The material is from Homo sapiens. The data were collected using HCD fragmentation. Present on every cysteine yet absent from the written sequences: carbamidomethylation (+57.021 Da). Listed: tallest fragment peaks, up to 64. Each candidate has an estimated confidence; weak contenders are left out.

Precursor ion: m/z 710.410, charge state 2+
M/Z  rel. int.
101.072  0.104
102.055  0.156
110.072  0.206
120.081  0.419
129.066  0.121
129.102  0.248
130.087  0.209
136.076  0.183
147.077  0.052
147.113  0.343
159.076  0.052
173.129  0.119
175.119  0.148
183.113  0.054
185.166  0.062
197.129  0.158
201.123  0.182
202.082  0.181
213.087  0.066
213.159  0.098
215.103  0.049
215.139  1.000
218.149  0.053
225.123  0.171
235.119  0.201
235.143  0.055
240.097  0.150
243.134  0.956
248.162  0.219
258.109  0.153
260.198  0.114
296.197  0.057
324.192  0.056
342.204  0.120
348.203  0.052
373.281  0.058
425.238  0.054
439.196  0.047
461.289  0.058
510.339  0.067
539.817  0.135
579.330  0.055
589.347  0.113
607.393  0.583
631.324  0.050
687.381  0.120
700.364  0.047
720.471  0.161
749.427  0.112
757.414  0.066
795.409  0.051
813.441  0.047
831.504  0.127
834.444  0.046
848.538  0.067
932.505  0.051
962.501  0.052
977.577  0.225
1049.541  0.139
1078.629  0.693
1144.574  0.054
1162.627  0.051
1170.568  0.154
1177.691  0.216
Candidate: ELVTQ(deam)QLPHLLK, high
Mods: deamidation on Q5 | Molecular formula: C65H110N16O19 | Calculated mass: 1418.8133 Da | Protein: Protein S100-A13 (S100A13, Q99584) | Location: 40-51 | Measured neutral mass: 1418.805 Da
Peak assignments:
imm Q: 101.072
a1+: 102.055
imm H: 110.072
y1-H2O+: 129.102
y1-NH3+: 130.087
y1+: 147.113
internal-VT-CO: 173.129
internal-VT-H2O: 183.113
internal-LV-CO: 185.166
internal-VT: 201.123
internal-LV: 213.159
a2+: 215.139
b2-H2O+: 225.123
internal-PH: 235.119
b2+: 243.134
y2+: 260.198
b3-H2O+: 324.192
b3+: 342.204
internal-LPH: 348.203
y3+: 373.281
b4-H2O+: 425.238
internal-LPHL: 461.289
y4+: 510.339
y9++: 539.817
y10++: 589.347
y5+: 607.393
b6+: 700.364
y6+: 720.471
b7+: 813.441
y7-NH3+: 831.504
y7+: 848.538
y8+: 977.577
y9+: 1078.629
y10+: 1177.691
Apparently also in the isolation window: EQISQFLQAAER [z=2] - y1+ 175.119, b2+ 258.109, y6+ 687.381, y7+ 834.444, y8+ 962.501, y9+ 1049.541, y10+ 1162.627